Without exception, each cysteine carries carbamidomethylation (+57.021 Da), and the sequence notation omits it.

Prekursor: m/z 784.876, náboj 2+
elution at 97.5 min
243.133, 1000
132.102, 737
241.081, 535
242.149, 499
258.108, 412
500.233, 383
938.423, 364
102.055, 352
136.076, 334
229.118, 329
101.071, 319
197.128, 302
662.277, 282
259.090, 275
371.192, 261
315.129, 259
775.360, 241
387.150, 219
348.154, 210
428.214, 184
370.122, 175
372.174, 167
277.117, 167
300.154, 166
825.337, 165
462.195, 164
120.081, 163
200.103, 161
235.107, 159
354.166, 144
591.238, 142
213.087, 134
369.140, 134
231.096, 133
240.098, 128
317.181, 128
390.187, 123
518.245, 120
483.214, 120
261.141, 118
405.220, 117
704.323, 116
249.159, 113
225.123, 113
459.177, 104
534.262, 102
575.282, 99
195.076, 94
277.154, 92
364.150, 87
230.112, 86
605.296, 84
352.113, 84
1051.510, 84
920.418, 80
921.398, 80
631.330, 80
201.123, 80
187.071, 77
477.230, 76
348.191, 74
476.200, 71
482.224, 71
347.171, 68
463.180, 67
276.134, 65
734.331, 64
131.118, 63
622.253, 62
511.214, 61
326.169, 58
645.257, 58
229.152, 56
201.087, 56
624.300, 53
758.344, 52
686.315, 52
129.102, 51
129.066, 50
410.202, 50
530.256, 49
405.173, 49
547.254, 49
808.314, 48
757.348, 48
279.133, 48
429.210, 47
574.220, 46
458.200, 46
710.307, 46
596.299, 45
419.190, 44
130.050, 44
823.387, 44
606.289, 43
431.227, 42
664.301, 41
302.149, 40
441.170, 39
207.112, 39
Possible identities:
#1 IDAQFEAYLQEEL (confident)
Modified residues: none
Molecular formula: C71H105N15O25
Share of listed intensity explained: 52%
Backbone bonds with an ion: 11 of 12
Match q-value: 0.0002
Neutral mass: 1567.737 Da
Ions assigned: y1 (132.102); y2 (261.141); y3 (390.187); y4 (518.245); y5 (631.330); b2 (229.118); b3 (300.154); b4 (428.214); b5 (575.282); b6 (704.323); b7 (775.360); b8 (938.423); b9 (1051.510); y2-H2O (243.133); y3-H2O (372.174); y4-H2O (500.233); b4-H2O (410.202); b6-H2O (686.315); b7-H2O (757.348); b8-H2O (920.418); b8-NH3 (921.398); a2 (201.123); int. DAQ (315.129); int. AQF (347.171); int. FEA (348.154); int. AYL (348.191); int. EAY (364.150); int. QEE-H2O (369.140); int. LQE (371.192); int. QEE (387.150); int. QFE (405.173); int. DAQF (462.195); int. EAYL (477.230); int. FEAY (511.214); Imm-Q (101.071); Imm-E (102.055); Imm-F (120.081); Imm-Y (136.076)

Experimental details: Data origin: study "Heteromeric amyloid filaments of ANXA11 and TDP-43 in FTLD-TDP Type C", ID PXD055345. Organism of origin: Homo sapiens. Sample details: material: prefrontal cortex, sarkosyl-insoluble filament extract; clinical group: FTLD-TDP type C; extract: sarkosyl-insoluble, chymotrypsin digest; fraction: 2. The proteins underwent chymotrypsin digestion. Run on Q Exactive Plus, fragmented with HCD.